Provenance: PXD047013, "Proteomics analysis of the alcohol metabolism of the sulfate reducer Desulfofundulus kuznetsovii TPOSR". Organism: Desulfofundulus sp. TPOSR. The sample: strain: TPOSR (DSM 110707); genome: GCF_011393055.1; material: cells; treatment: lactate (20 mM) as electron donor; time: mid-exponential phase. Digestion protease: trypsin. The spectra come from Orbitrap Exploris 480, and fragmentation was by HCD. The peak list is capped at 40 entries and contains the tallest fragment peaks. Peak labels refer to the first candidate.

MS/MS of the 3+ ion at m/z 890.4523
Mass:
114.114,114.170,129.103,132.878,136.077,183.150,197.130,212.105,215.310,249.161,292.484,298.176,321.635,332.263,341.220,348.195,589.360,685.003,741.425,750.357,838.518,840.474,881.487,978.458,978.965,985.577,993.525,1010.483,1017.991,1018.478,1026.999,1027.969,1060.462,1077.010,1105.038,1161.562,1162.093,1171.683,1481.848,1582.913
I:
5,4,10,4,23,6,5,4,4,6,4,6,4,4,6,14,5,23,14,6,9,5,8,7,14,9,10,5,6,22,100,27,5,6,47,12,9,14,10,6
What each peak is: {"y8": 993.525, "y12++": 750.357, "y16++": 978.458, "y17++": 1026.999, "y19++": 1105.038, "y20++": 1161.562, "b3": 348.195, "y17-H2O++": 1017.991, "y17-NH3++": 1018.478, "int. VP": 197.130, "imm(Y)": 136.077, "y16++ isotope": 978.965}
Top hit: LAYIGVPPIMDDLYDYLEERGAR, strong
Modified residues: none | Molecular formula: C121H185N29O37S | Cleavages seen: 6 of 22 | From protein: Benzoyl-CoA reductase/2-hydroxyglutaryl-CoA dehydratase subunit, BcrC/BadD/HgdB (SAMN02745219_02470, A0A1M6J027) | Protein positions: 202-224 | Precursor neutral mass: 2668.335 Da | Order taken from the database: L1-Y3, G5-V6, P8-D11, D12-D15, Y16-R23